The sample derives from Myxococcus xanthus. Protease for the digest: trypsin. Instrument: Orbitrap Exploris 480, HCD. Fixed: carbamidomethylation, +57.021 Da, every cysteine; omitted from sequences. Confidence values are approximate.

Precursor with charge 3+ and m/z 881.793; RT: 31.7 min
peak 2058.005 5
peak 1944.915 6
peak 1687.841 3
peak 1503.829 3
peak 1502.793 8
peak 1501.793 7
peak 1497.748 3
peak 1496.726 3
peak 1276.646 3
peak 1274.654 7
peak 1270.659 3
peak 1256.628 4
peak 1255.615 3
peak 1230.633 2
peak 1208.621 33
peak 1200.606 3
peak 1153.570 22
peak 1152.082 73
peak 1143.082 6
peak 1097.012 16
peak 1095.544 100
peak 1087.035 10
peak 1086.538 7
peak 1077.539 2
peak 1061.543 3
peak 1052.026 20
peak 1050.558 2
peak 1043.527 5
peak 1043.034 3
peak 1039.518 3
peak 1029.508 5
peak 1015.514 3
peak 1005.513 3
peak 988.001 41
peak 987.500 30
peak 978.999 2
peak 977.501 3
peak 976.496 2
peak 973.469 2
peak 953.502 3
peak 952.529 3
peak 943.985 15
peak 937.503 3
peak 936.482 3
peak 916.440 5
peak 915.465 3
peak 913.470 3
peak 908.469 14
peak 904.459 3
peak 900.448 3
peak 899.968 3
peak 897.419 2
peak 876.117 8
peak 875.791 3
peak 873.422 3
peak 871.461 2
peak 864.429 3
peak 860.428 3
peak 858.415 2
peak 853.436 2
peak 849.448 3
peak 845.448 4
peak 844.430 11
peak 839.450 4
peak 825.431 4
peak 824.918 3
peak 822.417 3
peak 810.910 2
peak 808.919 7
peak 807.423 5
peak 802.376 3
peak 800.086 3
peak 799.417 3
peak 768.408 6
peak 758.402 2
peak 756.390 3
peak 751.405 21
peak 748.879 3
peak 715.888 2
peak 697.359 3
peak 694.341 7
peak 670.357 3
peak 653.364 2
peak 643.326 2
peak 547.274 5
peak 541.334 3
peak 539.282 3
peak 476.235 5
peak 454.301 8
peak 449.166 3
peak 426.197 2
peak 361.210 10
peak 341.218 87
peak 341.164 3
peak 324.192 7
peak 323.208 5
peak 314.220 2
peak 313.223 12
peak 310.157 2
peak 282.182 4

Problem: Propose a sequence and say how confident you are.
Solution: NLLLSESAQADARPQLEIFADDVK
Reliability: confident
Other possibilities: none

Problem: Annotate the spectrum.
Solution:
313.223 a3
323.208 b3-H2O
324.192 b3-NH3
341.218 b3
361.210 y3
449.166 internal-FADD
454.301 b4
476.235 y4
541.334 b5
547.274 y5
694.341 y6
715.888 y12^2
751.405 y13^2
807.423 y7
808.919 y14^2
844.430 y15^2
845.448 b16-H2O^2
875.791 p-H2O^3
876.117 p-NH3^3
899.968 y16-NH3^2
908.469 y16^2
936.482 y8
943.985 y17^2
978.999 y18-NH3^2
987.500 y18^2
988.001 y18^2 isotope
1043.034 y19-H2O^2
1043.527 y19-NH3^2
1052.026 y19^2
1086.538 y20-H2O^2
1087.035 y20-NH3^2
1095.544 y20^2
1143.082 y21-H2O^2
1152.082 y21^2
1208.621 y22^2
1274.654 y11
1501.793 y13
1502.793 y13 isotope
1687.841 y15

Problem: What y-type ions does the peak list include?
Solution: y3, y4, y5, y6, y7, y8, y11, y12, y13, y14, y15, y16, y17, y18, y19, y20, y21 and y22.

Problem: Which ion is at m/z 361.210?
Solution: Assignment for m/z 361.210: y3, i.e. the last 3 residues (DVK), charge 1+.

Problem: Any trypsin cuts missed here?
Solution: No, none.